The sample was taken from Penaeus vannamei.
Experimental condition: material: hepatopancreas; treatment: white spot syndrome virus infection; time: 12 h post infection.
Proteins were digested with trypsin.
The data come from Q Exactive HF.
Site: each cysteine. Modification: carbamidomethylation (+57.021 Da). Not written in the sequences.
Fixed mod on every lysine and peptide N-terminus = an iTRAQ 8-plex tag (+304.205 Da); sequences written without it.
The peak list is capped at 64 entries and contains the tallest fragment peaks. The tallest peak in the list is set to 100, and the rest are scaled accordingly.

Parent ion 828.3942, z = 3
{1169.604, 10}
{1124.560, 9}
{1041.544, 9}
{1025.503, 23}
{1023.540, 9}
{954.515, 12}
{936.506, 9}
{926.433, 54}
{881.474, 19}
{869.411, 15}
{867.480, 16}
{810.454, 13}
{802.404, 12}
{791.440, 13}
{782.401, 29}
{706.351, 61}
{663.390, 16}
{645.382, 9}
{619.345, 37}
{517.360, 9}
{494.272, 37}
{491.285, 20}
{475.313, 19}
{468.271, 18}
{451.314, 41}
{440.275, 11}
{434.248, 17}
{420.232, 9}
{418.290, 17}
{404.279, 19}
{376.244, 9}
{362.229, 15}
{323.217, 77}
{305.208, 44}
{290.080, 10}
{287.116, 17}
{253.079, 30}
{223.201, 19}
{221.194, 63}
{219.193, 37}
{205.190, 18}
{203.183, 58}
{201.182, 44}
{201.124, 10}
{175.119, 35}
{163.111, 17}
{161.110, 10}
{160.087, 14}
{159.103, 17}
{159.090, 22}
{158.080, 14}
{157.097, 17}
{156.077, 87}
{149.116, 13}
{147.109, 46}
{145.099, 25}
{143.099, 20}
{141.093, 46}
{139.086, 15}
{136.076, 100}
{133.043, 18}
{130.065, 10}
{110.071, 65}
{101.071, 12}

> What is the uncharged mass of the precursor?
2482.161 Da, found by subtracting 1.00728 from the m/z and multiplying the difference by 3.

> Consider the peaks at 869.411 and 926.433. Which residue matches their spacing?
Between the peaks lies a gap of 57.022, matching glycine (G), for which the residue mass is 57.021.

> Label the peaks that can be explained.
133.043: imm C(cam) | 136.076: imm Y | 175.119: y1 | 362.229: b1 | 475.313: b2 | 494.272: y4 | 645.382: b4-H2O | 663.390: b4 | 706.351: y6 | 810.454: b5 | 867.480: b6 | 869.411: y7 | 926.433: y8 | 936.506: b7-H2O | 954.515: b7 | 1023.540: b8-H2O | 1025.503: y9 | 1041.544: b8 | 1169.604: b10

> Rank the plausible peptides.
GITSFGSSAGCEVGYPDAFTR
Assignment confidence: near certain, 99%

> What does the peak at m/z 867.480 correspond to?
Peak at m/z 867.480, assigned b6: the first 6 residues (GITSFG), charge 1+.

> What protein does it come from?
Chymotrypsin BII (P36178), residues 235 to 255.

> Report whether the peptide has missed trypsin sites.
Zero missed sites.